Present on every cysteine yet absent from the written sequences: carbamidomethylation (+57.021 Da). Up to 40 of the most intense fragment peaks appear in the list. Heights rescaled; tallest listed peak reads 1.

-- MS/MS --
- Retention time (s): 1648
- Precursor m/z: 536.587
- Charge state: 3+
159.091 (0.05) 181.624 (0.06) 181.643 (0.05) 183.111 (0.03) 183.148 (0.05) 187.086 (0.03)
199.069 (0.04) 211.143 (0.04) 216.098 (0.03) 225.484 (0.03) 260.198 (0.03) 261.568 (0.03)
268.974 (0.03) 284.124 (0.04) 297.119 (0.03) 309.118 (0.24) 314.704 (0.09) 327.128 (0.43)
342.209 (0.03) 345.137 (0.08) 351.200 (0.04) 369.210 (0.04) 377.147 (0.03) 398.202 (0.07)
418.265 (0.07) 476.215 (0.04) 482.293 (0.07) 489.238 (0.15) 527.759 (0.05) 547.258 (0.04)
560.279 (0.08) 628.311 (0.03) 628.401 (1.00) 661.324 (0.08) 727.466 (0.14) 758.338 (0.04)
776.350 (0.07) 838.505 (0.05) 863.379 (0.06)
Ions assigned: y4 = 489.238; y5 = 560.279; y6 = 661.324; y7 = 776.350; b5 = 547.258; y7-H2O = 758.338; b6-H2O = 628.311; immonium W = 159.091
Ranked matches:
1. VATM[+15.9949]QVWDTAGQER [90%]
Chemical formula: C67H106N20O24S
Monoisotopic mass: 1606.7410 Da
Share of listed intensity explained: 15%
Bonds covered: 5 of 13
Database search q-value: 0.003
Protein: Ypt/Rab-type GTPase YPT7 (YPT7, P32939)
Location: 57-70
Taxon: Saccharomyces cerevisiae
Observed mass: 1606.739 Da
Stretches of unproven order: V1-Q5, V6-W7, G11-R14
Probably mixed in: ESQVPISALK (2+, m/z 536.30): y2 = 260.198; b3 = 345.137; y4 = 418.265; y6 = 628.401; y7 = 727.466

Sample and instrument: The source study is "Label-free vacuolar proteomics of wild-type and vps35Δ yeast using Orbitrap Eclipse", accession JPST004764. Source species: Saccharomyces cerevisiae. Sample conditions: strain: BY4741; material: isolated vacuoles; genotype: vps35 deletion; time: stationary phase. The protein sample was treated with trypsin for digestion. Instrument: Orbitrap Eclipse; fragmentation: HCD.